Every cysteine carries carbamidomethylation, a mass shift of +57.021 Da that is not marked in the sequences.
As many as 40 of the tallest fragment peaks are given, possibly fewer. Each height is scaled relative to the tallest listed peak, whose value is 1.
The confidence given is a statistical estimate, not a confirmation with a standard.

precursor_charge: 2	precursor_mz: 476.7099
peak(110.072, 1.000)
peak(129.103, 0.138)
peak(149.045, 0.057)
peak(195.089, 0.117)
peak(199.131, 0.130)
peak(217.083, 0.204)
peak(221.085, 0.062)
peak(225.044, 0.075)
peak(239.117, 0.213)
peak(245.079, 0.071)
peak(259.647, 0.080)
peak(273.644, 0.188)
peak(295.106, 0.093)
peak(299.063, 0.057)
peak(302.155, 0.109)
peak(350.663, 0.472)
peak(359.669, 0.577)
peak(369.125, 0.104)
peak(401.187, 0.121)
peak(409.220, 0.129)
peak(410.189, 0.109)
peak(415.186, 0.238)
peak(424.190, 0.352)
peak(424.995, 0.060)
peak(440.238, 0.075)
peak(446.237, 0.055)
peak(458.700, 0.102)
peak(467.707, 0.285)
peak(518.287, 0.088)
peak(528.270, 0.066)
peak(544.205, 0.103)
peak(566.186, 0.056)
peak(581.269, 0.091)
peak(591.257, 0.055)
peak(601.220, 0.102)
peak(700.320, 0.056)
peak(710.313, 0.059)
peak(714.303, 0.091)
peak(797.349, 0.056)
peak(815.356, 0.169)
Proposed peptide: HTLGHGDES
Probability correct: 99%
Molecular formula: C38H57N13O16 | Calculated monoisotopic mass: 951.4046 Da
Matched peaks: imm(H) at 110.072, internal GH at 195.089, y2-H2O at 217.083, b2 at 239.117, internal DE at 245.079, b5 2+ at 273.644, b6 2+ at 302.155, b7-H2O 2+ at 350.663, b7 2+ at 359.669, b4 at 409.220, b8-H2O 2+ at 415.186, b8 2+ at 424.190, parent-H2O 2+ at 467.707, b5-H2O at 528.270, y5 at 544.205, y6 at 601.220, b7-H2O at 700.320, y7 at 714.303, y8-H2O at 797.349, y8 at 815.356

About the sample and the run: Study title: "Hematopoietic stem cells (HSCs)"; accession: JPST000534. The sample derives from Mus musculus. The study separates dormant and active mouse hematopoietic stem cells using a G0 marker and examines how basal cytoplasmic calcium regulates dormancy. Proteomic runs of hematopoietic stem cells were acquired. Recorded for this sample: material: hematopoietic stem cells. Digestion enzyme: trypsin. Measurements were performed with Orbitrap Fusion Lumos as the instrument.